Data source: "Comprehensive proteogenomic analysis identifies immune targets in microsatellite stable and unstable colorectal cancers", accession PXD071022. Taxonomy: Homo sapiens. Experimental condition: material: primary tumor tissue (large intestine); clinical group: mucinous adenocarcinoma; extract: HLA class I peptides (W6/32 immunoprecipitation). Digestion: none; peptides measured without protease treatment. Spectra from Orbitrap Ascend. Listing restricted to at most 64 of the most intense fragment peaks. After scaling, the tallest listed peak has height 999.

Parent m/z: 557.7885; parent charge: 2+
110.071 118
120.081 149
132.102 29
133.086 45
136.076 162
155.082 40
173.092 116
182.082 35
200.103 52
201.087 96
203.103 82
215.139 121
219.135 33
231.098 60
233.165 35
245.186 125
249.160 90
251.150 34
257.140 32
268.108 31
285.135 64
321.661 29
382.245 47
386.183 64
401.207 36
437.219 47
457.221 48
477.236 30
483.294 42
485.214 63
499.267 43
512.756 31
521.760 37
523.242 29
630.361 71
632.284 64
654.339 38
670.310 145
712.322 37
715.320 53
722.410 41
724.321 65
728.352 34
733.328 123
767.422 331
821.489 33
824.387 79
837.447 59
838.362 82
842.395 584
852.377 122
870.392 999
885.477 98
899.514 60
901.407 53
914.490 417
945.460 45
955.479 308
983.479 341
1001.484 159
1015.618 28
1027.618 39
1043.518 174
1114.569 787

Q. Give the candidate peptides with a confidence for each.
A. AEFHFTHLI [almost certain, 99%]

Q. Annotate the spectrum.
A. 110.071 is imm(H), 120.081 is imm(F), 132.102 is y1, 173.092 is a2, 201.087 is b2, 245.186 is y2, 251.150 is internal-HL, 257.140 is internal-FH-CO, 285.135 is internal-FH, 382.245 is y3, 386.183 is internal-HFT, 457.221 is a4, 483.294 is y4, 485.214 is b4, 499.267 is internal-FTHL, 523.242 is internal-HFTH, 630.361 is y5, 632.284 is b5, 715.320 is b6-H2O, 733.328 is b6, 767.422 is y6, 842.395 is a7, 852.377 is b7-H2O, 870.392 is b7, 914.490 is y7, 955.479 is a8, 983.479 is b8, 1114.569 is parent